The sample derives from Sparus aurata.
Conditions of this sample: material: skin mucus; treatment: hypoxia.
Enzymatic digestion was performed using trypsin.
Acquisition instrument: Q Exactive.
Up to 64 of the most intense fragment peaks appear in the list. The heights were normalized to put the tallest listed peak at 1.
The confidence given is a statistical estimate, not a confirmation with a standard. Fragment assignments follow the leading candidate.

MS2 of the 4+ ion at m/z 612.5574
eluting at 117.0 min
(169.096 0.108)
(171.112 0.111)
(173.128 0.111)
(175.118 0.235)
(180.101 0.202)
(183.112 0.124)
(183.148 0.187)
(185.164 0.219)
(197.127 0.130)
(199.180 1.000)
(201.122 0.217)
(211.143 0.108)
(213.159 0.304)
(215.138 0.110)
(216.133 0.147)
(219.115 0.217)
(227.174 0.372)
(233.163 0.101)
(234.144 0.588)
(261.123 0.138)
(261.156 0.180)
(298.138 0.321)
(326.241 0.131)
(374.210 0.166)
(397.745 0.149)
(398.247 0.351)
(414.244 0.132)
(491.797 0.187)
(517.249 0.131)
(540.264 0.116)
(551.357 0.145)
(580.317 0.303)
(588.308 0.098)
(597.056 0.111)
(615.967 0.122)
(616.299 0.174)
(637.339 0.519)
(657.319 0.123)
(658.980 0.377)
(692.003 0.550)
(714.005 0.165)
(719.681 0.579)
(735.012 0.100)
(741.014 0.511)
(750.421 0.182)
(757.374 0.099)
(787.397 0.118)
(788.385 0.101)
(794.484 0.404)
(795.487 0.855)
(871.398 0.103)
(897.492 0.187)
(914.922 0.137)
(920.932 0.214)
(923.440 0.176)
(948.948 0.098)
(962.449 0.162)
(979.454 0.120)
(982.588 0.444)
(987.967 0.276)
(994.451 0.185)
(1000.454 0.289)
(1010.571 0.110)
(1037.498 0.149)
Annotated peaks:
234.14  y2 +SK
517.25  y9++
923.44  y16++
615.97  y16+++
987.97  y17++ +E
658.98  y17+++
1037.50  y18++ +V
692.00  y18+++
741.01  y19+++ +M(ox)
227.17  b2 +LL
374.21  b3 +M(ox)
788.39  b7
216.13  y2-H2O
979.45  y17-NH3++
199.18  a2
616.30  y16+++ isotope
Potential peptides:
* LLM(ox)VEGELERVEDRAEQAESK - 90%
Modifications: oxidation on M3; Formula: C101H171N29O39S; Theoretical neutral mass: 2446.2010 Da; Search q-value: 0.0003; Taxon: Sparus aurata; Precursor neutral mass: 2446.200 Da